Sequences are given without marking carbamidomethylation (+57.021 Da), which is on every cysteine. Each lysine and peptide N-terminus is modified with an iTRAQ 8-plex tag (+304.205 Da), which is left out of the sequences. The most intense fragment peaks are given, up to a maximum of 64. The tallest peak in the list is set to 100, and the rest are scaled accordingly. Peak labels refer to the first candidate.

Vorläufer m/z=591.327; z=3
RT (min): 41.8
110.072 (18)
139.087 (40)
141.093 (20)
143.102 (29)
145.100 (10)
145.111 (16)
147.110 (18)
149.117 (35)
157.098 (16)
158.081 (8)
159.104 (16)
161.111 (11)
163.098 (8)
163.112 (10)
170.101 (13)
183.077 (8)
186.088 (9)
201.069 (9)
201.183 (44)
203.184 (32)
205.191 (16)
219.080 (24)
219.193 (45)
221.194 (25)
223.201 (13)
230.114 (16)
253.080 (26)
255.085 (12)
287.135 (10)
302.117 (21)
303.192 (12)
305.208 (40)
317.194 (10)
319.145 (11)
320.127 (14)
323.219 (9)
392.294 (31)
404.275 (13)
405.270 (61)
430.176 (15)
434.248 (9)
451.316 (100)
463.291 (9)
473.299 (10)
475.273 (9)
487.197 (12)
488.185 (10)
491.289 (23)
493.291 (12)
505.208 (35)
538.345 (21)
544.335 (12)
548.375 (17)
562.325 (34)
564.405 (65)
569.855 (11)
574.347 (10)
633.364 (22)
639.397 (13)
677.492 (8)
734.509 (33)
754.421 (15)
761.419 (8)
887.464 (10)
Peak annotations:
  451.316 y1
  538.345 y2
  639.397 y3
  754.421 y4
  491.289 b1
  562.325 b2
  633.364 b3
  761.419 b4
  887.464 b6-H2O
  463.291 a1
Putative peptide: WAAQGSLDTSK, probability 99%
Modifications: only the fixed ones
Elemental formula: C64[13C]14H126N20[15N]2O24
Theoretical neutral mass: 1770.9726 Da
Matched intensity: 20%
Bond coverage: 8 of 10
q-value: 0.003
Observed mass: 1770.959 Da
Residues whose order the peaks leave open: G5-L7

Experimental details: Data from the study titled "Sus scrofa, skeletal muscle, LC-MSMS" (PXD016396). Taxon: Sus scrofa domesticus. Conditions of this sample: run type: fraction series; strain: Duroc x Landrace x Large White crossbred; material: longissimus dorsi skeletal muscle; multiplexed diets: control (1.31% lysine), lysine deficiency (0.83% lysine), lysine rescue, pooled reference; fraction: 14. Proteins were subjected to digestion with trypsin. Instrument = Orbitrap Fusion; fragmentation = HCD.